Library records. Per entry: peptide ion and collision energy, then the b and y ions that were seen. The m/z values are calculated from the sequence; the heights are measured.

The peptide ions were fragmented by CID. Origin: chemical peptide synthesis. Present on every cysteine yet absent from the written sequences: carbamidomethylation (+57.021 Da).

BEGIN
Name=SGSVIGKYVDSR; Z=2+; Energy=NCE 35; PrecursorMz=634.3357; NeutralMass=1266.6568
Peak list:
232.093 [26] [b3]
262.151 [663] [y2]
315.184 [2] [b7^2+]
331.161 [49] [b4]
377.178 [23] [y3]
384.206 [9] [y6^2+]
412.717 [8] [y7^2+]
444.245 [55] [b5]
469.259 [49] [y8^2+]
476.246 [41] [y4]
501.267 [16] [b6]
518.793 [33] [y9^2+]
562.309 [43] [y10^2+]
590.820 [12] [y11^2+]
639.310 [86] [y5]
767.405 [79] [y6]
792.425 [42] [b8]
824.426 [423] [y7]
891.493 [45] [b9]
937.510 [166] [y8]
1006.520 [1000] [b10]
1036.579 [8] [y9]
1093.552 [6] [b11]
1123.611 [1] [y10]
1180.632 [1] [y11]
END

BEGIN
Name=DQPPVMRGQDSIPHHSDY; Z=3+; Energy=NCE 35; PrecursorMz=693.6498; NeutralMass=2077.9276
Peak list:
244.093 [54] [b2]
261.103 [4] [y4^2+]
297.108 [6] [y2]
341.146 [10] [b3]
378.159 [18] [y6^2+]
384.140 [6] [y3]
438.198 [6] [b4]
441.219 [16] [b8^2+]
478.217 [20] [y8^2+]
505.248 [6] [b9^2+]
521.199 [21] [y4]
535.731 [12] [y9^2+]
537.267 [18] [b5]
562.761 [18] [b10^2+]
606.277 [19] [b11^2+]
628.271 [31] [y11^2+]
658.258 [33] [y5]
662.819 [76] [b12^2+]
668.307 [28] [b6]
706.321 [18] [y12^2+]
711.346 [7] [b13^2+]
755.311 [78] [y6]
779.875 [12] [b14^2+]
821.376 [15] [y14^2+]
824.408 [7] [b7]
848.405 [13] [b15^2+]
868.395 [16] [y7]
869.902 [152] [y15^2+]
881.430 [10] [b8]
918.428 [1000] [y16^2+]
949.434 [49] [b17^2+]
955.427 [15] [y8]
982.458 [3] [y17^2+]
1009.488 [3] [b9]
1070.454 [3] [y9]
1124.515 [4] [b10]
1198.512 [1] [y10]
1211.547 [1] [b11]
1255.534 [1] [y11]
1324.631 [4] [b12]
END

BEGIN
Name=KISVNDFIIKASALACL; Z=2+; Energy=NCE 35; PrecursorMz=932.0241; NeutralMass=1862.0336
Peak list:
292.133 [149] [y2]
329.218 [31] [b3]
363.170 [66] [y3]
417.231 [11] [y8^2+]
428.287 [55] [b4]
459.258 [23] [b8^2+]
476.254 [69] [y4]
530.315 [30] [y10^2+]
542.330 [263] [b5]
547.291 [66] [y5]
615.366 [71] [b11^2+]
634.323 [66] [y6]
657.357 [510] [b6]
661.363 [23] [y12^2+]
694.401 [81] [b13^2+]
705.360 [109] [y7]
718.384 [50] [y13^2+]
750.943 [179] [b14^2+]
767.919 [45] [y14^2+]
786.461 [511] [b15^2+]
804.425 [256] [b7]
811.435 [234] [y15^2+]
833.455 [647] [y8]
866.477 [1000] [b16^2+]
867.977 [202] [y16^2+]
917.509 [576] [b8]
946.539 [344] [y9]
1030.593 [980] [b9]
1059.623 [192] [y10]
1158.688 [312] [b10]
1206.692 [424] [y11]
1229.725 [245] [b11]
1316.757 [172] [b12]
1321.718 [101] [y12]
1387.794 [225] [b13]
1435.761 [158] [y13]
1500.878 [185] [b14]
1534.830 [48] [y14]
1571.916 [247] [b15]
1621.862 [189] [y15]
1731.946 [2] [b16]
1734.946 [53] [y16]
END

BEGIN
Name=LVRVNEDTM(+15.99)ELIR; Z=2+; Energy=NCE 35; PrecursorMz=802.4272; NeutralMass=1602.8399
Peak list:
288.203 [15] [y2]
356.211 [4] [b6^2+]
369.261 [59] [b3]
401.287 [282] [y3]
447.223 [10] [y7^2+]
464.248 [18] [b8^2+]
468.329 [47] [b4]
530.330 [35] [y4]
537.766 [25] [b9^2+]
582.372 [42] [b5]
602.287 [68] [b10^2+]
618.300 [20] [y10^2+]
658.829 [35] [b11^2+]
677.365 [27] [y5]
696.351 [65] [y11^2+]
711.415 [188] [b6]
715.371 [160] [b12^2+]
745.885 [62] [y12^2+]
778.413 [635] [y6]
826.442 [1000] [b7]
893.440 [109] [y7]
927.489 [26] [b8]
1022.482 [33] [y8]
1074.525 [11] [b9]
1136.525 [90] [y9]
1203.567 [119] [b10]
1235.594 [69] [y10]
1316.651 [56] [b11]
1391.695 [3] [y11]
1429.736 [108] [b12]
END

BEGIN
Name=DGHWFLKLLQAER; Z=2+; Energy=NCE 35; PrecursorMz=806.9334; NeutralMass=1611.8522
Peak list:
304.162 [12] [y2]
310.115 [69] [b3]
365.216 [3] [y6^2+]
375.199 [64] [y3]
378.677 [5] [b6^2+]
429.264 [11] [y7^2+]
496.194 [90] [b4]
499.266 [17] [b8^2+]
503.257 [87] [y4]
559.340 [17] [y9^2+]
616.341 [192] [y5]
619.838 [50] [b10^2+]
643.262 [178] [b5]
652.380 [120] [y10^2+]
655.356 [18] [b11^2+]
720.909 [147] [y11^2+]
729.425 [340] [y6]
749.420 [1000] [y12^2+]
756.346 [219] [b6]
END

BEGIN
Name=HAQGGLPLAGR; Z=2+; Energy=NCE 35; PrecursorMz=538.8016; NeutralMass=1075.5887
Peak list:
175.119 [5] [y1]
209.103 [416] [b2]
226.106 [1] [b5^2+]
232.140 [13] [y2]
257.161 [7] [y5^2+]
303.178 [24] [y3]
313.703 [2] [y6^2+]
331.174 [3] [b7^2+]
337.162 [52] [b3]
342.214 [1] [y7^2+]
394.183 [31] [b4]
416.262 [7] [y4]
423.235 [4] [b9^2+]
434.754 [6] [y9^2+]
451.205 [20] [b5]
470.272 [20] [y10^2+]
513.314 [268] [y5]
564.289 [146] [b6]
626.398 [34] [y6]
661.342 [6] [b7]
683.420 [91] [y7]
740.441 [677] [y8]
774.426 [24] [b8]
845.463 [32] [b9]
868.500 [1000] [y9]
902.484 [13] [b10]
939.537 [266] [y10]
END

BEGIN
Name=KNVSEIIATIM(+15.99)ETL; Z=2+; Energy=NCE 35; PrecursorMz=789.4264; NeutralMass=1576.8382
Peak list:
233.150 [13] [y2]
243.145 [29] [b2]
342.214 [45] [b3]
362.192 [40] [y3]
428.250 [8] [b8^2+]
429.246 [29] [b4]
478.774 [4] [b9^2+]
509.228 [257] [y4]
535.316 [9] [b10^2+]
558.288 [148] [b5]
608.834 [38] [b11^2+]
622.312 [288] [y5]
671.372 [485] [b6]
673.355 [145] [b12^2+]
723.359 [1000] [y6]
723.879 [1000] [b13^2+]
784.456 [10] [b7]
794.396 [47] [y7]
855.493 [728] [b8]
907.480 [387] [y8]
956.541 [468] [b9]
1020.565 [104] [y9]
1069.625 [418] [b10]
1149.607 [29] [y10]
1216.661 [141] [b11]
1236.639 [39] [y11]
1335.708 [51] [y12]
1345.703 [68] [b12]
1446.751 [3] [b13]
1449.750 [1] [y13]
END

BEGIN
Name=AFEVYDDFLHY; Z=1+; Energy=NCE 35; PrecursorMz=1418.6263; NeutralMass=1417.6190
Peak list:
432.224 [21] [y3]
447.224 [20] [b4]
579.293 [82] [y4]
610.287 [26] [b5]
694.320 [130] [y5]
725.314 [52] [b6]
809.346 [71] [y6]
840.341 [43] [b7]
972.410 [86] [y7]
987.409 [160] [b8]
1071.478 [111] [y8]
1100.494 [188] [b9]
1200.521 [43] [y9]
1237.552 [1000] [b10]
1347.589 [10] [y10]
END

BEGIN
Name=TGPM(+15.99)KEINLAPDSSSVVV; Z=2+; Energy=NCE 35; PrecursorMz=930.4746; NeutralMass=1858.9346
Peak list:
316.223 [3] [y3]
403.165 [14] [b4]
403.255 [14] [y4]
490.287 [4] [y5]
531.260 [17] [b5]
536.279 [3] [b10^2+]
577.319 [11] [y6]
642.319 [19] [b12^2+]
660.302 [23] [b6]
685.835 [9] [b13^2+]
692.346 [4] [y7]
729.351 [25] [b14^2+]
729.396 [25] [y14^2+]
772.867 [32] [b15^2+]
773.386 [169] [b7]
789.399 [691] [y8]
822.401 [114] [b16^2+]
851.440 [71] [y16^2+]
860.436 [432] [y9]
871.935 [365] [b17^2+]
879.951 [5] [y17^2+]
887.429 [79] [b8]
973.520 [36] [y10]
1000.513 [553] [b9]
1071.550 [1000] [b10]
1087.563 [76] [y11]
1168.603 [16] [b11]
1200.647 [13] [y12]
1283.630 [56] [b12]
1329.690 [6] [y13]
1370.662 [18] [b13]
1457.694 [24] [b14]
1457.785 [24] [y14]
1544.726 [10] [b15]
1604.820 [1] [y15]
1643.795 [7] [b16]
1742.863 [1] [b17]
END

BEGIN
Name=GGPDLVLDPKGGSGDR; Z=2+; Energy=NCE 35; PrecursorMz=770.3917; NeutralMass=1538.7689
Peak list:
290.146 [8] [y2]
327.130 [112] [b4]
347.167 [33] [y3]
387.199 [39] [y8^2+]
434.199 [25] [y4]
440.214 [200] [b5]
444.712 [10] [y9^2+]
491.221 [62] [y5]
501.254 [39] [y10^2+]
525.285 [18] [b11^2+]
539.282 [389] [b6]
548.242 [284] [y6]
550.788 [74] [y11^2+]
597.312 [11] [b13^2+]
607.330 [365] [y12^2+]
652.366 [277] [b7]
664.844 [58] [y13^2+]
676.337 [91] [y7]
683.336 [17] [b15^2+]
713.370 [330] [y14^2+]
741.881 [64] [y15^2+]
773.390 [361] [y8]
864.446 [2] [b9]
888.417 [658] [y9]
992.541 [63] [b10]
1001.501 [1000] [y10]
1049.563 [58] [b11]
1100.569 [463] [y11]
1106.584 [26] [b12]
1193.616 [23] [b13]
1213.654 [56] [y12]
1250.638 [4] [b14]
1328.680 [26] [y13]
1365.664 [211] [b15]
END

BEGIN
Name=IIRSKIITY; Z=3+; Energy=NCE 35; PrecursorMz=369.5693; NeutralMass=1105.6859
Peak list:
182.081 [301] [y1]
192.142 [2] [b3^2+]
227.175 [27] [b2]
235.658 [1] [b4^2+]
283.129 [54] [y2]
299.705 [29] [b5^2+]
319.200 [6] [y5^2+]
356.247 [19] [b6^2+]
362.716 [1] [y6^2+]
383.277 [18] [b3]
396.213 [4] [y3]
412.789 [118] [b7^2+]
440.766 [88] [y7^2+]
463.313 [1000] [b8^2+]
470.309 [5] [b4]
497.308 [274] [y8^2+]
509.297 [3] [y4]
598.404 [8] [b5]
637.392 [1] [y5]
711.488 [9] [b6]
724.424 [1] [y6]
824.572 [1] [b7]
END